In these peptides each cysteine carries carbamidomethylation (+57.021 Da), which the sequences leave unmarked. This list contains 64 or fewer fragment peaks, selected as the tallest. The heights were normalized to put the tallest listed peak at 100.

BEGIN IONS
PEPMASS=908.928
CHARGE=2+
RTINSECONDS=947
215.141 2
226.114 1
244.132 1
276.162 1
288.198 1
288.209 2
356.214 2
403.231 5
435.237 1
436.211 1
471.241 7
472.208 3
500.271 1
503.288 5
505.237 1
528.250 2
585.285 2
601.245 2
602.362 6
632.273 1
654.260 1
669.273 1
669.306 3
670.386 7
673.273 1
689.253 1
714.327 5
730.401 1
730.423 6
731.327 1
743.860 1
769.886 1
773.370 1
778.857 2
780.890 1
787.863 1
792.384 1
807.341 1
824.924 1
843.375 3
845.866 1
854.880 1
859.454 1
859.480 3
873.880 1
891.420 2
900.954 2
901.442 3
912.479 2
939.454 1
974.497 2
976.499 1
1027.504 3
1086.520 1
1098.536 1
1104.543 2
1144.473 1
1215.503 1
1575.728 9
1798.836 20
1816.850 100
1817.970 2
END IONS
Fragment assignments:
y2 276.162
y4 503.288
y5 602.362
y7 730.423
y8 859.454
y9 974.497
y14²⁺ 731.327
y15²⁺ 787.863
b3 356.214
b4 471.241
b6 585.285
b7 714.327
b8 843.375
b11 1144.473
b12 1215.503
y10-NH3 1086.520
y15-H2O²⁺ 778.857
a2 215.141
precursor 1816.850
Best hit: LELDGGEEDEGAVNLTR [99%]
PTMs: none; Theoretical neutral mass: 1815.8487 Da; Protein match: CBM6 domain-containing protein (Amuc_1437, B2UKY6); Protein positions: 487-503; Neutral mass: 1815.841 Da

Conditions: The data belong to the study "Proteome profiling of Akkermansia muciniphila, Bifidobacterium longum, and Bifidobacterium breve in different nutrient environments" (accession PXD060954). Taxonomy: Akkermansia muciniphila ATCC BAA-835. Cell pellets lysed in 8 M urea, reduced, FASP alkylation and trypsin digestion, C18 ZipTip desalting; nanoElute C18 (25 cm Aurora) separation on a timsTOF Pro in positive DDA-PASEF mode; spectral counting (NSAF) quantification. Sample details: strain: ATCC BAA-835; treatment: monoculture; medium: BHI base medium; material: cell pellet; time: 24 h. Digestion enzyme: trypsin. Instrument = timsTOF Pro.